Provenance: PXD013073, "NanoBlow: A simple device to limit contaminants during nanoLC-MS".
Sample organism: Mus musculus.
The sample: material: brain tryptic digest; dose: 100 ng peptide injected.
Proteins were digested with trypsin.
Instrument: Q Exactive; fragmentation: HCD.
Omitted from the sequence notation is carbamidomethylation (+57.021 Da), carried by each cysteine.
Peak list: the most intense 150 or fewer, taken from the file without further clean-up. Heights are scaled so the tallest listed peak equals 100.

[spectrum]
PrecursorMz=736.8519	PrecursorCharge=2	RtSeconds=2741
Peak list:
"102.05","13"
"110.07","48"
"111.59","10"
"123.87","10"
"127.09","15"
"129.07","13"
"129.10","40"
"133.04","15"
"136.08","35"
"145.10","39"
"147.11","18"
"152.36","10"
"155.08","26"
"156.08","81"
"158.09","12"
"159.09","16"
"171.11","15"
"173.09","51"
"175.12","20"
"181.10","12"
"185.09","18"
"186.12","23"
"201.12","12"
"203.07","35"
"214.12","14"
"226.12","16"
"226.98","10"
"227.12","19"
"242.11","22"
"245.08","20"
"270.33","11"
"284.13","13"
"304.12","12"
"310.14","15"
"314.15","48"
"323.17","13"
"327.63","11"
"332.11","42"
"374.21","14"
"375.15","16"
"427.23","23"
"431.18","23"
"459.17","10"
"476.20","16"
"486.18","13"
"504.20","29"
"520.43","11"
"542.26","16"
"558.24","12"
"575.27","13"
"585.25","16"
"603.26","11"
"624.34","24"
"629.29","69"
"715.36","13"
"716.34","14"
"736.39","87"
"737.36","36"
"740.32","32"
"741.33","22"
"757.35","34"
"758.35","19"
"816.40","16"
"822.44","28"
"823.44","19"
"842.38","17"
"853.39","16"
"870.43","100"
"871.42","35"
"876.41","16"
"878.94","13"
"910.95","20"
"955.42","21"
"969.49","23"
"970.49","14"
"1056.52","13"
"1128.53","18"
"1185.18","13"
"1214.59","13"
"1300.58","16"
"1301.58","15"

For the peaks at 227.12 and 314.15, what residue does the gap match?
The peaks are 87.03 apart, matching serine (S) with residue mass 87.03.

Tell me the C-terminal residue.
H, histidine.

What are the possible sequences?
1. ATSDEVLQSDLSAH, almost certain, 99%

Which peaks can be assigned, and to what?
156.08: y1
227.12: y2
314.15: y3
427.23: y4
542.26: y5
629.29: y6
757.35: y7
870.43: y8
969.49: y9
1300.58: y12
173.09: b2
375.15: b4
504.20: b5
603.26: b6
716.34: b7
740.32: y7-NH3
155.08: b2-H2O
242.11: b3-H2O
486.18: b5-H2O
585.25: b6-H2O
145.10: a2
476.20: a5
575.27: a6
201.12: int. LS
203.07: int. SD
245.08: int. DE
304.12: int. TSD
332.11: int. SDE
431.18: int. SDEV
102.05: imm(E)
110.07: imm(H)
741.33: y7-NH3 13C
758.35: y7 13C
970.49: y9 13C
1301.58: y12 13C

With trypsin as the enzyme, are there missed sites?
It has none.